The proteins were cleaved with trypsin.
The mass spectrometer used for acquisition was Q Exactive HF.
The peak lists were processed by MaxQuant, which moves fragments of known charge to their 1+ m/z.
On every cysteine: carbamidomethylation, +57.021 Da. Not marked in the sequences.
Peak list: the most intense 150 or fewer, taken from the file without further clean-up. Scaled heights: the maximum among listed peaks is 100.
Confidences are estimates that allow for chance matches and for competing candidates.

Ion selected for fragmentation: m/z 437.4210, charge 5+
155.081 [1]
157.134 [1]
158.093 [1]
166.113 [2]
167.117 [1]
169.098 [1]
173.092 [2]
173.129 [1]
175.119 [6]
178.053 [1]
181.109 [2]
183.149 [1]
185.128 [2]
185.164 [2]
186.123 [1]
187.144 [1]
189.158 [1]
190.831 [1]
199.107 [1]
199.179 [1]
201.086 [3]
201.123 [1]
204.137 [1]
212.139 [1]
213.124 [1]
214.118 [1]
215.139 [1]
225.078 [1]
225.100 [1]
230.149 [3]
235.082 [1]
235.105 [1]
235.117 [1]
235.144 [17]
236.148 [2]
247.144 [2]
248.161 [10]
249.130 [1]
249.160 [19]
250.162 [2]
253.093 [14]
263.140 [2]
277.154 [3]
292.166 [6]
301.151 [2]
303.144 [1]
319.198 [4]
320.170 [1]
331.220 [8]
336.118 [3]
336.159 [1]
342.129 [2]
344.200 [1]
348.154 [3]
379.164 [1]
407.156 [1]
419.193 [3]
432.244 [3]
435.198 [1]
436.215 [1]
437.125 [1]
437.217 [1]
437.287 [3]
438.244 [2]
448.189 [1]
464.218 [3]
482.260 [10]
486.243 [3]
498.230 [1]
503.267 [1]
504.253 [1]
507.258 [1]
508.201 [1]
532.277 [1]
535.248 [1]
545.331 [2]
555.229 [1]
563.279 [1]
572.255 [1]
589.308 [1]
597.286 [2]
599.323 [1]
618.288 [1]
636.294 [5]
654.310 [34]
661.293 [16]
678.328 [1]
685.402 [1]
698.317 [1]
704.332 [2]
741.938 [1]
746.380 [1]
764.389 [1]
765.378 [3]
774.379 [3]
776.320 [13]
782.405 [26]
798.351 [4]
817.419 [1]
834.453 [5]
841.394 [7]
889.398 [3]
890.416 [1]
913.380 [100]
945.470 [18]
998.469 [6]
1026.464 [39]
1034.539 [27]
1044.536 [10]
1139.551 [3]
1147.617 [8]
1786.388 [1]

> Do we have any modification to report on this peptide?
Modifications to report: none.

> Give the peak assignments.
[(248.16, "y2"), (319.20, "y3"), (482.26, "y4"), (597.29, "y5"), (654.31, "y6"), (782.41, "y7"), (945.47, "y8"), (1044.54, "y9"), (253.09, "b2"), (572.26, "b4"), (798.35, "b6"), (913.38, "b7"), (1026.46, "b8"), (1139.55, "b9"), (230.15, "y2-H2O"), (636.29, "y6-H2O"), (764.39, "y7-H2O"), (235.08, "b2-H2O"), (555.23, "b4-NH3"), (448.19, "b7-H2O(2+)"), (225.10, "a2"), (998.47, "a8"), (155.08, "int AT-H2O"), (173.09, "int AT"), (186.12, "int KG"), (235.14, "int VY-CO"), (263.14, "int VY"), (292.17, "int YK"), (301.15, "int KGD"), (320.17, "int YR"), (336.12, "int GDY"), (342.13, "int PED"), (407.16, "int GDYA"), (435.20, "int DYR"), (498.23, "int RPED"), (236.15, "int VY-CO M+1")]

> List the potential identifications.
HDYRPEDLIVYKGDYATK
Estimated probability: 0.99

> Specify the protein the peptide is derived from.
Formate dehydrogenase (BJF96_g1329, A0AA44WQ41), residues 340 to 357 (shared; other genes: 1).

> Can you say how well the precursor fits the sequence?
Theoretical m/z = 437.4212, thus error = -0.4 ppm.

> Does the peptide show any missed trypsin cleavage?
1, on the C-terminal side of K12.